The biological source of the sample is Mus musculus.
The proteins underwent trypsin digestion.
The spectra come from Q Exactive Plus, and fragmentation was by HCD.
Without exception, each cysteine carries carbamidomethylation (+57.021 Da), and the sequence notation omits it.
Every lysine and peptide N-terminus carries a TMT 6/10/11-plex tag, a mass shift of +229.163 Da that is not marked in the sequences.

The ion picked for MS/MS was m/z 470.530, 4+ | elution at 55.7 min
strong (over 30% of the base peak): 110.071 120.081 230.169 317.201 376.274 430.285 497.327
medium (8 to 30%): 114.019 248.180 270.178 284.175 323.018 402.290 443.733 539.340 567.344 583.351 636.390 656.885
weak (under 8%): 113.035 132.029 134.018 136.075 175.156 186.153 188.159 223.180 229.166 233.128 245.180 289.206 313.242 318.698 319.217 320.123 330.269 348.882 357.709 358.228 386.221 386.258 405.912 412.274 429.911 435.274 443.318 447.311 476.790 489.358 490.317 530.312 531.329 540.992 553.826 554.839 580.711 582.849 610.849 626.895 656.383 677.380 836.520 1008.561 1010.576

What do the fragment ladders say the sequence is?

The precursor appears at m/z 470.530 with charge 4+; its neutral mass is 1878.091 Da.

Take water plus a proton (19.018) as the start and read the y series from the C-terminus:
y1 376.274: +357.256 = K(+229.16)
y2 539.340: +163.066 = Y
y3 636.390: +97.050 = P
What is left from the last y ion to MH+: 1242.71 = a stretch of undetermined residues

The b ladder begins at 1.007 (a proton) and is read from the N-terminus:
b1 317.201: +316.194 = S with the terminal +229.16
b2 430.285: +113.084 = L/I
b3 567.344: +137.059 = H

From b 567.344, y 636.390 and the neutral mass: 676.37 = a stretch of undetermined residues

The steps fix SLH{676.37}PYK, where a mass stands for residues that they leave open. L is written for L/I.

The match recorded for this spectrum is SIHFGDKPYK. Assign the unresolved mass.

The gap of 676.37 is FGDK(tmt), calculated 676.375.
Whole peptide: calculated 1878.097 Da, measured 1878.091.

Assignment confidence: 99%
Peak assignments: 110.071: Imm-H, 120.081: Imm-F, 136.075: Imm-Y, 230.169: whole tag, 284.175: b3++, 289.206: a1, 317.201: b1, 318.698: y3++, 320.123: internal FGD, 357.709: b4++, 376.274: y1, 386.221: b5++, 402.290: a2, 412.274: b2-H2O, 430.285: b2, 443.733: b6++, 497.327: y4++, 530.312: internal GDK, 539.340: y2, 554.839: y5++, 567.344: b3, 583.351: y6++, 636.390: y3, 656.885: y7++, 677.380: internal FGDK